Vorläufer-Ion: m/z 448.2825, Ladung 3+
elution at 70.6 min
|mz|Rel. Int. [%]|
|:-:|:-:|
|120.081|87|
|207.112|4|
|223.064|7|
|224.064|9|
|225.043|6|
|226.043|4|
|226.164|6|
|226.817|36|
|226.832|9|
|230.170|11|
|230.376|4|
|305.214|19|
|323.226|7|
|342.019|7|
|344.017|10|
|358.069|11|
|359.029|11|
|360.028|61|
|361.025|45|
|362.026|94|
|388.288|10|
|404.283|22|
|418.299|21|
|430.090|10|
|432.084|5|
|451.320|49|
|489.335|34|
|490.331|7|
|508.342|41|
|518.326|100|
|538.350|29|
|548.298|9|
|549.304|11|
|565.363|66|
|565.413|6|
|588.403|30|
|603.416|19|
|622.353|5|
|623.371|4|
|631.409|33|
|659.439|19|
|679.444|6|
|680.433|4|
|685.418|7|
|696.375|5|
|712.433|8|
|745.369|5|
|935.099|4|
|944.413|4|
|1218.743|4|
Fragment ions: 451.320 [y1] | 226.164 [y1²⁺] | 508.342 [y2] | 565.363 [y3] | 712.433 [y4] | 404.283 [b1] | 518.326 [b2] | 631.409 [b3] | 490.331 [a2] | 603.416 [a3] | 120.081 [F immonium] | 305.214 [whole tag]
Peptide matches:
- [TMTpro]-VNIFGGK[TMTpro] 0.98
Mods: a TMTpro tag on the N-terminus and a TMTpro tag on K7
Calculated monoisotopic mass: 1341.8266 Da
Precursor error: -0.7 ppm
Bonds covered: 6 of 6
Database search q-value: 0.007
Precursor neutral mass: 1341.826 Da

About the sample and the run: Peptides were generated by digestion with trypsin. The instrument was Orbitrap Fusion Lumos.